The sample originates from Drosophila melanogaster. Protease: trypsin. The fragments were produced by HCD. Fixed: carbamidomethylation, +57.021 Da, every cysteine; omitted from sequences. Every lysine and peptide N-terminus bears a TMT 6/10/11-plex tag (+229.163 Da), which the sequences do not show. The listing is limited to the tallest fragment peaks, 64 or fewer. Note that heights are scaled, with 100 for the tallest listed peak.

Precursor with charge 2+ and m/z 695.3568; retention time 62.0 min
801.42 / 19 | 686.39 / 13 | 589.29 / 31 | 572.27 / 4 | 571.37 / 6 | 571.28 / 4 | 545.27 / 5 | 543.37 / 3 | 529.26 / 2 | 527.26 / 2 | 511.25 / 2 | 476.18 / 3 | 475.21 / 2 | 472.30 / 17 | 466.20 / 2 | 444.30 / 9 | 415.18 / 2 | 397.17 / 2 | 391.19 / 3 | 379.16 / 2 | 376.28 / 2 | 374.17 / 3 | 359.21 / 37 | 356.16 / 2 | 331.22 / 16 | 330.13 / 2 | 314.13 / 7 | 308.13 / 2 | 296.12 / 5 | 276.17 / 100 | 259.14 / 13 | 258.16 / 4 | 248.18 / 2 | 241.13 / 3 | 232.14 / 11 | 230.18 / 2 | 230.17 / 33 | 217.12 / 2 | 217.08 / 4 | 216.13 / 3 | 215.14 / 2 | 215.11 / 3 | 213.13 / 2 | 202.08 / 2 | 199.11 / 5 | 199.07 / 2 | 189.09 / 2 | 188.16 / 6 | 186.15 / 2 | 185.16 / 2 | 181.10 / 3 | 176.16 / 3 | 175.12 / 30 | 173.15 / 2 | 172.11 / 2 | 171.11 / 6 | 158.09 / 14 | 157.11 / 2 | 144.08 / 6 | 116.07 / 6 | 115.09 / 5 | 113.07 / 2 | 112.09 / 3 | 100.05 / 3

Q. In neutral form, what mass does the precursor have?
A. Take the m/z, subtract 1.00728, multiply what remains by 2, and you get 1388.699 Da.

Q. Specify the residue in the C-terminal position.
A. R, that is, arginine.

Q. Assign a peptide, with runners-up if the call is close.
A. ELVDDPTDTR
Match confidence: almost certain
Alternative assignments: nothing close

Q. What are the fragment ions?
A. 175.12 -> y1, 276.17 -> y2, 391.19 -> y3, 589.29 -> y5, 359.21 -> b1, 472.30 -> b2, 571.37 -> b3, 686.39 -> b4, 801.42 -> b5, 157.11 -> y1-H2O, 158.09 -> y1-NH3, 258.16 -> y2-H2O, 259.14 -> y2-NH3, 374.17 -> y3-NH3, 475.21 -> y4-NH3, 571.28 -> y5-H2O, 572.27 -> y5-NH3, 331.22 -> a1, 444.30 -> a2, 543.37 -> a3, 171.11 -> internal PT-CO, 181.10 -> internal PT-H2O, 189.09 -> internal TD-CO, 199.07 -> internal TD-H2O, 199.11 -> internal PT, 217.08 -> internal TD, 296.12 -> internal DPT-H2O, 314.13 -> internal DPT, 330.13 -> internal VDD, 415.18 -> internal PTDT, 112.09 -> immonium R-NH3, 230.17 -> whole tag

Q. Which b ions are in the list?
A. b1, b2, b3, b4 and b5.